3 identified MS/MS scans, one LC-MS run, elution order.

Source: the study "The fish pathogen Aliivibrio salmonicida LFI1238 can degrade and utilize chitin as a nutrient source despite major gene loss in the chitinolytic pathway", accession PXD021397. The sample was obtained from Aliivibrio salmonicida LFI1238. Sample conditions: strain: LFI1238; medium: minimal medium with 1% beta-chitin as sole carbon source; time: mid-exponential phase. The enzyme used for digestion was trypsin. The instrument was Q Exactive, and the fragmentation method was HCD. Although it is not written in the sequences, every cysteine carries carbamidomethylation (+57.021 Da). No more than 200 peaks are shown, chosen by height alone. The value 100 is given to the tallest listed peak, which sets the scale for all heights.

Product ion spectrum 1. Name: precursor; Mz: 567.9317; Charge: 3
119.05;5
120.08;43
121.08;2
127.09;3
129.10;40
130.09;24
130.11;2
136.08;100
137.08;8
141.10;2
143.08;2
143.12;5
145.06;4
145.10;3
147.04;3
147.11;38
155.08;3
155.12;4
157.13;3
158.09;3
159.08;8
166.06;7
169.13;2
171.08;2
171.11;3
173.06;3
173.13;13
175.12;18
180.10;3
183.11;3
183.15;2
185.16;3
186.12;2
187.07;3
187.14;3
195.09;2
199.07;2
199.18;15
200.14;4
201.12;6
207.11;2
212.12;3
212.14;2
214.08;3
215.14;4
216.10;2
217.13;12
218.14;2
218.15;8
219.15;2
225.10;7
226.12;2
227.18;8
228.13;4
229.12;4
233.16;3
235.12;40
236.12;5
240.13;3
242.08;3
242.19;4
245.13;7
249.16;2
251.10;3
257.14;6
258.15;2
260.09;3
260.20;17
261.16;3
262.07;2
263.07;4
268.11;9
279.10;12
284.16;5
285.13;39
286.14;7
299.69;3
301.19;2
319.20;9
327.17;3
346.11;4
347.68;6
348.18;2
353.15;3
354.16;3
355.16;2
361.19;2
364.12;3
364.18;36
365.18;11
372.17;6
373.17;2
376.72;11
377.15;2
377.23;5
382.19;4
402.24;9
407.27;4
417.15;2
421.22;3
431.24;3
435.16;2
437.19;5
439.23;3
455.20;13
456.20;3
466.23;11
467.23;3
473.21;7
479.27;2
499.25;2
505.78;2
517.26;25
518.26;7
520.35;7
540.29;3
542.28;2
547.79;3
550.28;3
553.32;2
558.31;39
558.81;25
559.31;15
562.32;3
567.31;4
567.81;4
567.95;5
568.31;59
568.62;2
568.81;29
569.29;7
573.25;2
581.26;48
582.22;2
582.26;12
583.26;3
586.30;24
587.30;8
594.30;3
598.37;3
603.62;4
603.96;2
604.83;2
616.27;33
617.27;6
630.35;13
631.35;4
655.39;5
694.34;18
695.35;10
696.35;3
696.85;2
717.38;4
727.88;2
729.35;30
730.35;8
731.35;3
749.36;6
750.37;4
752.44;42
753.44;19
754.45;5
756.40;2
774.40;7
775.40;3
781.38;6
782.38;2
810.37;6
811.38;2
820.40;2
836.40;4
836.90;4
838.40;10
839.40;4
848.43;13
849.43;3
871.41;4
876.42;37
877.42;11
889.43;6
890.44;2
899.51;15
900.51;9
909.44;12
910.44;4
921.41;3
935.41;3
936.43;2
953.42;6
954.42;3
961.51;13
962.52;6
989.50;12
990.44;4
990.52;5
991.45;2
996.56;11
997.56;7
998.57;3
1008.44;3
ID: FHSTLYDGSIDM(ox)TAK
Assignment confidence: 99%
Mods: oxidation on M12; Matched intensity: 40%; Protein match: Outer membrane assembly protein (VSAL_I2229, B6EIY8)
Ion assignments: 147.11 (y1 +K) | 218.15 (y2 +A) | 319.20 (y3 +T) | 466.23 (y4 +M(ox)) | 581.26 (y5 +D) | 694.34 (y6 +I) | 347.68 (y6^2) | 781.38 (y7 +S) | 838.40 (y8 +G) | 953.42 (y9 +D) | 285.13 (b2 +FH) | 372.17 (b3 +S) | 473.21 (b4 +T) | 586.30 (b5 +L) | 749.36 (b6 +Y) | 921.41 (b8 +DG) | 1008.44 (b9 +S) | 129.10 (y1-H2O) | 130.09 (y1-NH3) | 200.14 (y2-H2O) | 201.12 (y2-NH3) | 301.19 (y3-H2O) | 517.26 (y5-CH4SO) | 630.35 (y6-CH4SO) | 717.38 (y7-CH4SO) | 382.19 (y7-H2O^2) | 774.40 (y8-CH4SO) | 889.43 (y9-CH4SO) | 935.41 (y9-H2O) | 354.16 (b3-H2O) | 455.20 (b4-H2O) | 990.44 (b9-H2O) | 257.14 (a2) | 240.13 (internal GSI-H2O) | 242.08 (internal DGS-H2O) | 258.15 (internal GSI) | 260.09 (internal DGS) | 346.11 (internal DM(ox)T-H2O) | 364.12 (internal DM(ox)T) | 373.17 (internal DGSI) | 435.16 (internal DM(ox)TA) | 439.23 (internal HSTL) | 120.08 (imm(F)) | 136.08 (imm(Y)) | 121.08 (imm(F) isotope) | 130.11 (y1-H2O isotope) | 137.08 (imm(Y) isotope) | 286.14 (b2 isotope) | 348.18 (y6^2 isotope) | 456.20 (b4-H2O isotope) | 518.26 (y5-CH4SO isotope) | 582.26 (y5 isotope) | 583.26 (y5 2nd isotope) | 587.30 (b5 isotope) | 631.35 (y6-CH4SO isotope) | 695.35 (y6 isotope) | 696.35 (y6 2nd isotope) | 750.37 (b6 isotope) | 775.40 (y8-CH4SO isotope) | 782.38 (y7 isotope) | 839.40 (y8 isotope) | 890.44 (y9-CH4SO isotope) | 954.42 (y9 isotope) | 991.45 (b9-H2O isotope)
Likely co-fragmented peptide: HPFPGPGLGVR (2+), giving 175.12 (y1) | 235.12 (b2) | 598.37 (y6) | 655.39 (y7) | 752.44 (y8) | 899.51 (y9) | 996.56 (y10)

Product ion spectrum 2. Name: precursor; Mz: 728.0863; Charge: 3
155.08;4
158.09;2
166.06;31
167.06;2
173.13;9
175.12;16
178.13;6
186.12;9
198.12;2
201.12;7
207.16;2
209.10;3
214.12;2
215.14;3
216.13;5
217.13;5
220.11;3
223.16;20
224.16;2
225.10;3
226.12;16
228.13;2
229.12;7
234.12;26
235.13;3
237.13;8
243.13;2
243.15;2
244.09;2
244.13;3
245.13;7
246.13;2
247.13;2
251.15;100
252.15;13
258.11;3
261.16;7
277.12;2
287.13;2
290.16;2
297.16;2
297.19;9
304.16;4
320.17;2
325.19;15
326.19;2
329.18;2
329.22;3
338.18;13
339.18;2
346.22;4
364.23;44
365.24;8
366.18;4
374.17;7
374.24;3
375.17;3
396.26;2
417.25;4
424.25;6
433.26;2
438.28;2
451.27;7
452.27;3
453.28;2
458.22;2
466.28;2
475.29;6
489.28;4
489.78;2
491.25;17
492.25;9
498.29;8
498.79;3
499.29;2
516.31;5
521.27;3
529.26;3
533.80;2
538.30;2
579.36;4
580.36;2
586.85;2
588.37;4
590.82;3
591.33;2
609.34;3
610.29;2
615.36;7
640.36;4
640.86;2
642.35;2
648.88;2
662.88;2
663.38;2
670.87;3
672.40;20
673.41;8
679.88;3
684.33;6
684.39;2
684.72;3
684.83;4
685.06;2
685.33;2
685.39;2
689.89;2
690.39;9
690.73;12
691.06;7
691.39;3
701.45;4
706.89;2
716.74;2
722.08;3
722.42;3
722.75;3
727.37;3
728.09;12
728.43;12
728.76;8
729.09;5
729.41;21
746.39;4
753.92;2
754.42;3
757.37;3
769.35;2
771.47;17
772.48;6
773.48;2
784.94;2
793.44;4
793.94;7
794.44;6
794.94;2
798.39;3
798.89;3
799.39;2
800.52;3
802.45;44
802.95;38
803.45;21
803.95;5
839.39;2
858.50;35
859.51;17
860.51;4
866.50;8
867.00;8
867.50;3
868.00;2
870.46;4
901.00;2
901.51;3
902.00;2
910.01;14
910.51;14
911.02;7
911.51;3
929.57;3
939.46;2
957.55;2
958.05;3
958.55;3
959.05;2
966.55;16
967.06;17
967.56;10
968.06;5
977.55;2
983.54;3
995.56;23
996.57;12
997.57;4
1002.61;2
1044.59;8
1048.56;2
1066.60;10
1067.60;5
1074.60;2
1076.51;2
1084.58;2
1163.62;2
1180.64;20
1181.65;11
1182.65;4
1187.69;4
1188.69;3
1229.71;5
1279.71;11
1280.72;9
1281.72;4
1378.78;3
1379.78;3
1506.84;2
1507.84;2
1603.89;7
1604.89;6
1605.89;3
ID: IHLSKPGAVVNAHSVGVVIER
Assignment confidence: 99%
Mods: none; Matched intensity: 75%; Protein match: 7,8-dihydroneopterin aldolase (folB, B6EM13)
Ion assignments: 175.12 (y1 +R) | 304.16 (y2 +E) | 417.25 (y3 +I) | 516.31 (y4 +V) | 672.40 (y6 +GV) | 771.47 (y7 +V) | 858.50 (y8 +S) | 995.56 (y9 +H) | 498.29 (y9^2) | 1066.60 (y10 +A) | 533.80 (y10^2) | 1180.64 (y11 +N) | 590.82 (y11^2) | 1279.71 (y12 +V) | 640.36 (y12^2) | 1378.78 (y13 +V) | 689.89 (y13^2) | 1506.84 (y15 +GA) | 753.92 (y15^2) | 1603.89 (y16 +P) | 802.45 (y16^2) | 866.50 (y17^2 +K) | 910.01 (y18^2 +S) | 966.55 (y19^2 +L) | 690.39 (y20^3 +H) | 251.15 (b2 +IH) | 364.23 (b3 +L) | 451.27 (b4 +S) | 579.36 (b5 +K) | 1002.61 (b10) | 1187.69 (b12 +NA) | 662.88 (b13^2 +H) | 158.09 (y1-NH3) | 287.13 (y2-NH3) | 977.55 (y9-H2O) | 489.28 (y9-H2O^2) | 1163.62 (y11-NH3) | 793.44 (y16-H2O^2) | 793.94 (y16-NH3^2) | 901.00 (y18-H2O^2) | 901.51 (y18-NH3^2) | 957.55 (y19-H2O^2) | 958.05 (y19-NH3^2) | 346.22 (b3-H2O) | 433.26 (b4-H2O) | 217.13 (b4-H2O^2) | 223.16 (a2) | 722.08 (parent-H2O^3) | 728.09 (parent^3) | 155.08 (internal PG) | 173.13 (internal LS-CO) | 186.12 (internal VN-CO) | 198.12 (internal SK-H2O) | 201.12 (internal LS) | 209.10 (internal AH) | 214.12 (internal VN) | 215.14 (internal IE-CO) | 216.13 (internal SK) | 225.10 (internal HS) | 226.12 (internal PGA) | 228.13 (internal GAV) | 243.13 (internal IE) | 244.13 (internal SVG) | 320.17 (internal HLS-H2O) | 325.19 (internal PGAV) | 329.22 (internal LSK) | 338.18 (internal HLS) | 424.25 (internal PGAVV) | 466.28 (internal HLSK) | 538.30 (internal PGAVVN) | 224.16 (a2 isotope) | 252.15 (b2 isotope) | 326.19 (internal PGAV isotope) | 339.18 (internal HLS isotope) | 365.24 (b3 isotope) | 452.27 (b4 isotope) | 489.78 (y9-H2O^2 isotope) | 498.79 (y9^2 isotope) | 499.29 (y9^2 2nd isotope) | 580.36 (b5 isotope) | 591.33 (y11^2 isotope) | 640.86 (y12^2 isotope) | 663.38 (b13^2 isotope) | 673.41 (y6 isotope) | 690.73 (y20^3 isotope) | 691.06 (y20^3 2nd isotope) | 691.39 (y20^3 3rd isotope) | 722.42 (parent-H2O^3 isotope) | 722.75 (parent-H2O^3 2nd isotope) | 728.43 (parent^3 isotope) | 728.76 (parent^3 2nd isotope) | 729.09 (parent^3 3rd isotope) | 754.42 (y15^2 isotope) | 772.48 (y7 isotope) | 773.48 (y7 2nd isotope) | 794.44 (y16-NH3^2 isotope) | 794.94 (y16-NH3^2 2nd isotope) | 802.95 (y16^2 isotope) | 803.45 (y16^2 2nd isotope) | 803.95 (y16^2 3rd isotope) | 859.51 (y8 isotope) | 860.51 (y8 2nd isotope) | 867.00 (y17^2 isotope) | 867.50 (y17^2 2nd isotope) | 868.00 (y17^2 3rd isotope) | 902.00 (y18-NH3^2 isotope) | 910.51 (y18^2 isotope) | 911.02 (y18^2 2nd isotope) | 911.51 (y18^2 3rd isotope) | 958.55 (y19-NH3^2 isotope) | 959.05 (y19-NH3^2 2nd isotope) | 967.06 (y19^2 isotope) | 967.56 (y19^2 2nd isotope) | 968.06 (y19^2 3rd isotope) | 996.57 (y9 isotope) | 997.57 (y9 2nd isotope) | 1067.60 (y10 isotope) | 1181.65 (y11 isotope) | 1182.65 (y11 2nd isotope) | 1188.69 (b12 isotope) | 1280.72 (y12 isotope) | 1281.72 (y12 2nd isotope) | 1379.78 (y13 isotope) | 1507.84 (y15 isotope) | 1604.89 (y16 isotope) | 1605.89 (y16 2nd isotope)

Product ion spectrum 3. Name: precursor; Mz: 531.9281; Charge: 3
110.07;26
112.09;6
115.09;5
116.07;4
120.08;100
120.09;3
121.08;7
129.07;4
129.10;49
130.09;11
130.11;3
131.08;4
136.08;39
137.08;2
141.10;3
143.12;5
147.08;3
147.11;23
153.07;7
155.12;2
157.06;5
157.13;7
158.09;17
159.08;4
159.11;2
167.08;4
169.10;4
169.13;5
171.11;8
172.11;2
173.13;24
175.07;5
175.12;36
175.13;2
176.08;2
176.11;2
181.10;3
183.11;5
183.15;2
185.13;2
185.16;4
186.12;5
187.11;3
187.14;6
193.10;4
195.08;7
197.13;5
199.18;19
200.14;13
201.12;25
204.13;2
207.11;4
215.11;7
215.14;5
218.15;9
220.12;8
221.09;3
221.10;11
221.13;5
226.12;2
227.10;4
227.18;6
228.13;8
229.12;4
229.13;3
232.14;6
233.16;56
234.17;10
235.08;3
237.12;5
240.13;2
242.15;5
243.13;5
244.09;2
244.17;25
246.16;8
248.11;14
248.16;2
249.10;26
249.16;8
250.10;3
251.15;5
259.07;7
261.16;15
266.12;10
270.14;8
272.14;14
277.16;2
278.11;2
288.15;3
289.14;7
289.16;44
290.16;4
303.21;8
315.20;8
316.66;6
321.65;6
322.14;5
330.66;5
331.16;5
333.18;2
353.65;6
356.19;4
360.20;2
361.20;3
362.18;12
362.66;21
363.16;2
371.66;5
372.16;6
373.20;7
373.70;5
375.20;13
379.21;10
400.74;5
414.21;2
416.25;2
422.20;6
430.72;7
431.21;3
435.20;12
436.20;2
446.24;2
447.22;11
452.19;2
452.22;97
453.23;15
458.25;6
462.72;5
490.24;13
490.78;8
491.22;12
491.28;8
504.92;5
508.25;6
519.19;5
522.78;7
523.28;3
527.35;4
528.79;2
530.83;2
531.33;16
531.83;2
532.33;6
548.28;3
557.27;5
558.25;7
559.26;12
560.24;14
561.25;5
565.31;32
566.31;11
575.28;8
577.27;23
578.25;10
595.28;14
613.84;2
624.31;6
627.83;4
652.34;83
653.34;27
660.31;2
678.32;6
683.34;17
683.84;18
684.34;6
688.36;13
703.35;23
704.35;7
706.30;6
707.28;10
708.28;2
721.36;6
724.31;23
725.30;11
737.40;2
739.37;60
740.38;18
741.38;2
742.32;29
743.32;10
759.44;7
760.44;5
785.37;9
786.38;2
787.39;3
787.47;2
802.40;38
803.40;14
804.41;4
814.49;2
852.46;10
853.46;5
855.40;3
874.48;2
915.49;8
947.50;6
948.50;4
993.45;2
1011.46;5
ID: QHLESM(ox)ISSLYGGR
Assignment confidence: 99%
Mods: oxidation on M6; Matched intensity: 48%; Protein match: ATP-dependent zinc metalloprotease FtsH (hflB, B6END6)
Ion assignments: 175.12 (y1 +R) | 232.14 (y2 +G) | 289.16 (y3 +G) | 452.22 (y4 +Y) | 565.31 (y5 +L) | 652.34 (y6 +S) | 739.37 (y7 +S) | 852.46 (y8 +I) | 266.12 (b2 +QH) | 379.21 (b3 +L) | 508.25 (b4 +E) | 595.28 (b5 +S) | 742.32 (b6 +M(ox)) | 371.66 (b6^2) | 855.40 (b7 +I) | 158.09 (y1-NH3) | 215.11 (y2-NH3) | 272.14 (y3-NH3) | 435.20 (y4-NH3) | 548.28 (y5-NH3) | 721.36 (y7-H2O) | 248.11 (b2-H2O) | 249.10 (b2-NH3) | 361.20 (b3-H2O) | 362.18 (b3-NH3) | 490.24 (b4-H2O) | 491.22 (b4-NH3) | 577.27 (b5-H2O) | 578.25 (b5-NH3) | 289.14 (b5-H2O^2) | 678.32 (b6-CH4SO) | 724.31 (b6-H2O) | 362.66 (b6-H2O^2) | 462.72 (b8-H2O^2) | 1011.46 (b9-H2O) | 147.08 (internal SS-CO) | 157.06 (internal SS-H2O) | 173.13 (internal IS-CO) | 175.07 (internal SS) | 183.11 (internal IS-H2O) | 193.10 (internal YG-CO) | 201.12 (internal IS) | 215.14 (internal LE-CO) | 221.09 (internal YG) | 235.08 (internal SM(ox)) | 243.13 (internal LE) | 249.16 (internal LY-CO) | 251.15 (internal HL) | 270.14 (internal ISS-H2O) | 277.16 (internal LY) | 278.11 (internal YGG) | 288.15 (internal ISS) | 110.07 (imm(H)) | 112.09 (imm(R-NH3)) | 136.08 (imm(Y)) | 137.08 (imm(Y) isotope) | 250.10 (b2-NH3 isotope) | 290.16 (y3 isotope) | 363.16 (b6-H2O^2 isotope) | 436.20 (y4-NH3 isotope) | 453.23 (y4 isotope) | 566.31 (y5 isotope) | 653.34 (y6 isotope) | 740.38 (y7 isotope) | 741.38 (y7 2nd isotope) | 743.32 (b6 isotope) | 853.46 (y8 isotope)
Likely co-fragmented peptide: FLNLQNDAK (2+), giving 147.11 (y1) | 218.15 (y2) | 261.16 (b2) | 333.18 (y3) | 375.20 (b3) | 447.22 (y4) | 575.28 (y5) | 688.36 (y6) | 802.40 (y7) | 915.49 (y8)